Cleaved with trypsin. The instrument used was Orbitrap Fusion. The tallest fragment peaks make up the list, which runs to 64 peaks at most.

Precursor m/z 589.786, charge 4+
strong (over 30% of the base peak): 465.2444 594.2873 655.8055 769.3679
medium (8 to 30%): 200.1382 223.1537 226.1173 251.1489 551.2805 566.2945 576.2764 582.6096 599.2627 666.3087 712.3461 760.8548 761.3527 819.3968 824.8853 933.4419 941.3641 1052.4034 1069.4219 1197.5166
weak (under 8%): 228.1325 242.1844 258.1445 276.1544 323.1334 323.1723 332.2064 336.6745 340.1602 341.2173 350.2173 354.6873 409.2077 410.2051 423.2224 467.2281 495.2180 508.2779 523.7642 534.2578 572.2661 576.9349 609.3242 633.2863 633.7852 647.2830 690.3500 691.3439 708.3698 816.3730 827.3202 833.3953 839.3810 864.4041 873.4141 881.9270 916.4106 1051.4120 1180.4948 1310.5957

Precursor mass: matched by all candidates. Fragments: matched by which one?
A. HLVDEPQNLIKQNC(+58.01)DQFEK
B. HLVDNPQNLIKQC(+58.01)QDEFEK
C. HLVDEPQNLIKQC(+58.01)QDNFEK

A fits best. Matched b and y ions: 25 for A, 5 for B and 22 for C.

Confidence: almost certain
Fragment ions: 276.15: y2, 423.22: y3, 551.28: y4, 666.31: y5, 827.32: y6, 941.36: y7, 1069.42: y8, 1197.52: y9, 599.26: y9^2+, 1310.60: y10, 655.81: y10^2+, 712.35: y11^2+, 769.37: y12^2+, 833.40: y13^2+, 881.93: y14^2+, 251.15: b2, 350.22: b3, 465.24: b4, 594.29: b5, 691.34: b6, 819.40: b7, 410.21: b7^2+, 933.44: b8, 467.23: b8^2+, 523.76: b9^2+, 258.14: y2-H2O, 534.26: y4-NH3, 1051.41: y8-H2O, 1052.40: y8-NH3, 1180.49: y9-NH3, 760.85: y12-NH3^2+, 824.89: y13-NH3^2+, 873.41: y14-NH3^2+, 332.21: b3-H2O, 576.28: b5-H2O, 916.41: b8-NH3, 223.15: a2, 566.29: a5, 200.14: NL-CO internal, 226.12: PQ internal, 228.13: NL internal, 242.18: IK internal, 340.16: PQN internal, 341.22: NLI internal, 761.35: y12-NH3^2+ isotope